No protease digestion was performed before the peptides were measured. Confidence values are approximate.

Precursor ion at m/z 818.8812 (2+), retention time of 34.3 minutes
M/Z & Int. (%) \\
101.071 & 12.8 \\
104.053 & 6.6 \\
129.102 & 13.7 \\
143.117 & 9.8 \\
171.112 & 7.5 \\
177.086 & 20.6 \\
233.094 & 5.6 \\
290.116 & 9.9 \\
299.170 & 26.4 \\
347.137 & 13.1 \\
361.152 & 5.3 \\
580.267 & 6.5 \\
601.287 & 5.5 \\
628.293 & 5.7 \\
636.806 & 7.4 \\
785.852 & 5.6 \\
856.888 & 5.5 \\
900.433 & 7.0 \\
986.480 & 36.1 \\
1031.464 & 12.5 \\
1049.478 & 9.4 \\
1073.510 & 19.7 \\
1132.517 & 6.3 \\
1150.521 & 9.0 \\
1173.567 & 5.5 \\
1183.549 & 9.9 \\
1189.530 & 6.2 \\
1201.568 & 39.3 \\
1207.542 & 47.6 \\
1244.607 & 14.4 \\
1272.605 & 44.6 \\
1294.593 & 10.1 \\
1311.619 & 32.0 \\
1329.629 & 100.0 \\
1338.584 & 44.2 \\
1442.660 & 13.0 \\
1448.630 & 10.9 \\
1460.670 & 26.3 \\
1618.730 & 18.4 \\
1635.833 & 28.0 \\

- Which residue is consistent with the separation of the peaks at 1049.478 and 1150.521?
  A difference of 101.043 is observed; it matches threonine (T), residue mass 101.048.

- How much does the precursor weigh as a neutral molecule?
  The calculation (m/z − 1.00728) × 2 returns 1635.748 Da.

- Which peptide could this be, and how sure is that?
  GLQMGTNRGASQAGMTG
Confidence in the match: firm, 99%

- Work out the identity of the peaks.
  {"b14": 1329.629, "y13": 1207.542, "b13": 1272.605, "y14": 1338.584, "b12": 1201.568, "b10": 986.480, "b14-H2O": 1311.619, "b3": 299.170, "b15": 1460.670, "y2": 177.086, "b11": 1073.510, "a13": 1244.607, "y4-H2O": 347.137, "b15-H2O": 1442.660, "imm Q": 101.071, "y11-H2O": 1031.464, "y15-H2O": 1448.630, "y3-H2O": 290.116, "b12-H2O": 1183.549, "a2": 143.117, "y11": 1049.478, "y12": 1150.521, "b2": 171.112, "b13^2": 636.806, "imm M": 104.053, "y12-H2O": 1132.517, "y13-H2O": 1189.530, "b13-NH3^2": 628.293, "int(MT)": 233.094, "b12^2": 601.287, "a12": 1173.567, "int(AGMT)": 361.152}